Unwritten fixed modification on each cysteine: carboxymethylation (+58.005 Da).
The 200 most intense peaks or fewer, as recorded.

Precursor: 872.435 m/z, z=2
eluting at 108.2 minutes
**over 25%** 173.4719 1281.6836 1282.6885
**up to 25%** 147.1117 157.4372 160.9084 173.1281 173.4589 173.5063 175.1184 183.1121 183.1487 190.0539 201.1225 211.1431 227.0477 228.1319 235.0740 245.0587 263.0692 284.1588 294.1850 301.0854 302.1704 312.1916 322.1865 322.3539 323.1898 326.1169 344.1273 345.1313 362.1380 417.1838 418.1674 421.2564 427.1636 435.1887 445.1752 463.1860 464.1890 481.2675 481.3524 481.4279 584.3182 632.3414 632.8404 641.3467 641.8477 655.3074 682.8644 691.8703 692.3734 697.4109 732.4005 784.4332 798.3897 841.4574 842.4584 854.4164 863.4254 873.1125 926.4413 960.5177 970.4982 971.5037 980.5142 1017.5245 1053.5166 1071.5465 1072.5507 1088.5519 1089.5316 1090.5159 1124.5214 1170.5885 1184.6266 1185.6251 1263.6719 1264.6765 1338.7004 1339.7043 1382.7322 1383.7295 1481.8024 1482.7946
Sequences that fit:
#1 CTVTPLTEGSLYVFR [very high, 99%]
Calculated monoisotopic mass: 1742.8549 Da
Intensity explained: 82%
Bond coverage: 12 of 14
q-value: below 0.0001
Fragment assignments: 173.1281: internal-TV-CO | 175.1184: y1 | 183.1121: internal-TV-H2O | 183.1487: internal-PL-CO | 201.1225: internal-TV | 211.1431: internal-PL | 235.0740: a2 | 245.0587: b2-H2O | 263.0692: b2 | 284.1588: internal-TVT-H2O | 302.1704: internal-TVT | 312.1916: internal-TPL | 322.1865: y2 | 323.1898: y2 M+1 | 344.1273: b3-H2O | 345.1313: b3-H2O M+1 | 362.1380: b3 | 421.2564: y3 | 435.1887: a4 | 445.1752: b4-H2O | 463.1860: b4 | 464.1890: b4 M+1 | 584.3182: y4 | 632.3414: y11-H2O²⁺ | 632.8404: y11-H2O²⁺ M+1 | 641.3467: y11²⁺ | 641.8477: y11²⁺ M+1 | 655.3074: b6-H2O | 682.8644: y12-H2O²⁺ | 691.8703: y12²⁺ | 692.3734: y12²⁺ M+1 | 732.4005: y13-H2O²⁺ | 784.4332: y6 | 841.4574: y7 | 842.4584: y7 M+1 | 863.4254: prec-H2O²⁺ | 970.4982: y8 | 971.5037: y8 M+1 | 1071.5465: y9 | 1072.5507: y9 M+1 | 1184.6266: y10 | 1185.6251: y10 M+1 | 1263.6719: y11-H2O | 1264.6765: y11-H2O M+1 | 1281.6836: y11 | 1282.6885: y11 M+1 | 1382.7322: y12 | 1383.7295: y12 M+1 | 1481.8024: y13 | 1482.7946: y13 M+1

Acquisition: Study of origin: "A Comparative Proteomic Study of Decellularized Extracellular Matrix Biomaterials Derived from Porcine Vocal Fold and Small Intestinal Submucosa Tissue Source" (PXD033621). The sample material stems from Sus scrofa. Sample conditions: material: vocal fold; treatment: decellularized. Proteins were proteolysed with trypsin. Acquisition instrument: Orbitrap Fusion.